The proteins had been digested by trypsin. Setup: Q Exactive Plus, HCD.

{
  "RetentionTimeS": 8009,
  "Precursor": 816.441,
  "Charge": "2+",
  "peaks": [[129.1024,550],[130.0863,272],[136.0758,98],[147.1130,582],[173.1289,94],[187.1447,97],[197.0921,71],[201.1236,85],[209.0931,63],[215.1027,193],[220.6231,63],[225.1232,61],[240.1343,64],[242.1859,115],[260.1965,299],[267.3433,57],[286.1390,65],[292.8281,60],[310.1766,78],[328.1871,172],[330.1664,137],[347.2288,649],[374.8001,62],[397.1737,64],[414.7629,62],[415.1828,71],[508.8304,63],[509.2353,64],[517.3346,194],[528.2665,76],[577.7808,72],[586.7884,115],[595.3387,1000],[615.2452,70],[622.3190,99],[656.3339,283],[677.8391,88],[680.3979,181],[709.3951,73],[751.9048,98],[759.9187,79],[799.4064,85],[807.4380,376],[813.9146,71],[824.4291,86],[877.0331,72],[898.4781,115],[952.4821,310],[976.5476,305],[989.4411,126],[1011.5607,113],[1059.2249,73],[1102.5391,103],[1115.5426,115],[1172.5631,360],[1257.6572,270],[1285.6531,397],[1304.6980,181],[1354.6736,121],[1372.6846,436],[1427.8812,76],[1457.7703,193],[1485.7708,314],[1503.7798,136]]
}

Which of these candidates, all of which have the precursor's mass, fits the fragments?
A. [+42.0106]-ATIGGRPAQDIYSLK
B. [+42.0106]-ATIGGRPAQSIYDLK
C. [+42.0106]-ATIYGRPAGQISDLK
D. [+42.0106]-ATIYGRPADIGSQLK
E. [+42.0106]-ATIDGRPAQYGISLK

It is E, [+42.0106]-ATIDGRPAQYGISLK. Matching b and y ions: 11 for A, 10 for B, 10 for C, 9 for D and 21 for E.

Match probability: 0.99
Identified fragments: 595.3387 [y11 2+] | 347.2288 [y3] | 147.1130 [y1] | 129.1024 [y1-H2O] | 1372.6846 [b13] | 1285.6531 [b12] | 807.4380 [parent-H2O 2+] | 1172.5631 [b11] | 1485.7708 [b14] | 952.4821 [b9] | 976.5476 [y9] | 260.1965 [y2] | 656.3339 [b6] | 130.0863 [y1-NH3] | 1257.6572 [a12] | 517.3346 [y5] | 215.1027 [b2] | 1457.7703 [a14] | 1304.6980 [y12] | 680.3979 [y6] | 328.1871 [b3] | 330.1664 [int. TID] | 1354.6736 [b13-H2O] | 1115.5426 [b10] | 586.7884 [b11 2+] | 242.1859 [y2-H2O] | 136.0758 [Y immonium] | 173.1289 [int. IS-CO] | 677.8391 [b13-H2O 2+] | 824.4291 [b8] | 201.1236 [int. IS] | 759.9187 [y14 2+] | 310.1766 [b3-H2O] | 709.3951 [y13 2+] | 577.7808 [b11-H2O 2+] | 197.0921 [b2-H2O] | 286.1390 [int. IDG]